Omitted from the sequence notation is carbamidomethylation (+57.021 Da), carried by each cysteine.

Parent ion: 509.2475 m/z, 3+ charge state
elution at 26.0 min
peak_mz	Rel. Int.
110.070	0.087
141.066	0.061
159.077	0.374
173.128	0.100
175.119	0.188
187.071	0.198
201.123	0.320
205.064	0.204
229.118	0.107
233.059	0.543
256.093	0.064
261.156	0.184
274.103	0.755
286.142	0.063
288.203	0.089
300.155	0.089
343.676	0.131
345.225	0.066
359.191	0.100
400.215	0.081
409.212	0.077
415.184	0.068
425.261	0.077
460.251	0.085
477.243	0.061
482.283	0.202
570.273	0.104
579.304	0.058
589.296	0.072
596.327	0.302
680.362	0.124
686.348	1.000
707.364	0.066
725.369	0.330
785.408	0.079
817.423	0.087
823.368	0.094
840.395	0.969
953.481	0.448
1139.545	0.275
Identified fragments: 175.119 is y(1); 288.203 is y(2); 425.261 is y(3); 482.283 is y(4); 596.327 is y(5); 725.369 is y(6); 840.395 is y(7); 953.481 is y(8); 477.243 is y(8)++; 1139.545 is y(10); 570.273 is y(10)++; 159.077 is b(2); 274.103 is b(3); 579.304 is y(5)-NH3; 707.364 is y(6)-H2O; 823.368 is y(7)-NH3; 141.066 is b(2)-H2O; 256.093 is b(3)-H2O; 187.071 is GE internal; 201.123 is DI-CO internal; 229.118 is DI internal; 286.142 is GDI internal; 300.155 is IGE internal; 415.184 is DIGE internal; 110.070 is Imm-H
Putative IDs:
#1 TGDIGEIDENGHIR - almost certain, 99%
Calculated mass: 1524.7168 Da
Precursor error: +2.5 ppm
Protein's organism: Sordaria macrospora

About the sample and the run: Taxon: Sordaria macrospora. Conditions of this sample: strain: R19027 (wild type); genotype: wild type; genome: PRJNA391581; material: mycelium; time: 7 days; medium: BMM liquid medium; method: trypsin digestion, pH 8. The proteins had been digested by trypsin.